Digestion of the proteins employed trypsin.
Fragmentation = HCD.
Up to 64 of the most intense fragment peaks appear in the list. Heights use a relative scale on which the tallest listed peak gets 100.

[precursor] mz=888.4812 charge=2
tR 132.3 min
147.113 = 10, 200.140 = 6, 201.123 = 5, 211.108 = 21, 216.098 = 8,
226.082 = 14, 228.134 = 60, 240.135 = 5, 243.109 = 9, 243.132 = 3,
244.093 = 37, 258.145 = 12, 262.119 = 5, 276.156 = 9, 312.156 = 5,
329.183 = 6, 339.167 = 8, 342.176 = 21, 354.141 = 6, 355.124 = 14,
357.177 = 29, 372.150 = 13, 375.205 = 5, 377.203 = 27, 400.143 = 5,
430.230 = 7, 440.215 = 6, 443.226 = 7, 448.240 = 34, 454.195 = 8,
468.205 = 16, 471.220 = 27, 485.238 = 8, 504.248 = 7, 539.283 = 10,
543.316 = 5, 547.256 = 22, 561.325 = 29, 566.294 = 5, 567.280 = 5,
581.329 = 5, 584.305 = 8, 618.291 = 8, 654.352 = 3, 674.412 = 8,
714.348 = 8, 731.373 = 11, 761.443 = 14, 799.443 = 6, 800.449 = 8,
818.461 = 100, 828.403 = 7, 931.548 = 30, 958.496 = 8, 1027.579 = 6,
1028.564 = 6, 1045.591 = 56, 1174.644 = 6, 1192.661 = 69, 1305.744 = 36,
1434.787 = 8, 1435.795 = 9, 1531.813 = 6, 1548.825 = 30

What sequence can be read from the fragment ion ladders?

Since the precursor at m/z 888.4812 has charge 2+, its neutral mass is 1774.948 Da.

With water plus a proton (19.018) as the starting point, the y ladder from the C-terminus reads:
y1 147.113: +128.095 = K
y2 276.156: +129.043 = E
y3 377.203: +101.047 = T
y4 448.240: +71.037 = A
y5 561.325: +113.085 = L/I
y6 674.412: +113.087 = L/I
y7 761.443: +87.031 = S
y8 818.461: +57.018 = G
y9 931.548: +113.087 = L/I
y10 1045.591: +114.043 = N
y11 1192.661: +147.070 = F
y12 1305.744: +113.083 = L/I
y13 1434.787: +129.043 = E
y14 1548.825: +114.038 = N
Intact peptide (MH+) less the final y ion: 227.13 = a gap that may be A + R, or L/I + N, or Q + V (this step gives no order)

b series, read from the N-terminus, beginning at a proton (1.007):
b2 228.134: +227.127 = a gap that may be A + R, or L/I + N, or Q + V (this step gives no order)
b3 342.176: +114.042 = N
b4 471.220: +129.044 = E
b5 584.305: +113.085 = L/I
b6 731.373: +147.068 = F
b8 958.496: +227.123 = a gap that may be A + R, or L/I + N, or Q + V (this step gives no order)

What the steps support is [227.127]NELFNLGSLLATEK; they leave the rest open. L = Leu or Ile.

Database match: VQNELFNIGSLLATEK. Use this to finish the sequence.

VQ weighs 227.127, for the gap of 227.127.
Peptide mass: 1774.947 Da (calculated).

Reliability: 0.99
Explained peaks: y1 at 147.113, y2 at 276.156, y3 at 377.203, y4 at 448.240, y5 at 561.325, y6 at 674.412, y7 at 761.443, y8 at 818.461, y9 at 931.548, y10 at 1045.591, y11 at 1192.661, y12 at 1305.744, y13 at 1434.787, y14 at 1548.825, b2 at 228.134, b3 at 342.176, b4 at 471.220, b5 at 584.305, b6 at 731.373, b8 at 958.496, y2-H2O at 258.145, y4-H2O at 430.230, y5-H2O at 543.316, y8-H2O at 800.449, y10-H2O at 1027.579, y10-NH3 at 1028.564, y11-H2O at 1174.644, y14-NH3 at 1531.813, b2-NH3 at 211.108, b4-NH3 at 454.195, b5-H2O at 566.294, b5-NH3 at 567.280, b6-NH3 at 714.348, a2 at 200.140, a4 at 443.226, internal SL at 201.123, internal NE-CO at 216.098, internal NE-H2O at 226.082, internal QN at 243.109, internal EL at 243.132, internal NE at 244.093, internal FN at 262.119, internal NEL-H2O at 339.167, internal QNE-H2O at 354.141, internal NEL at 357.177, internal QNE at 372.150, internal LFN at 375.205, internal QNEL at 485.238, internal NELF at 504.248, y13 isotope at 1435.795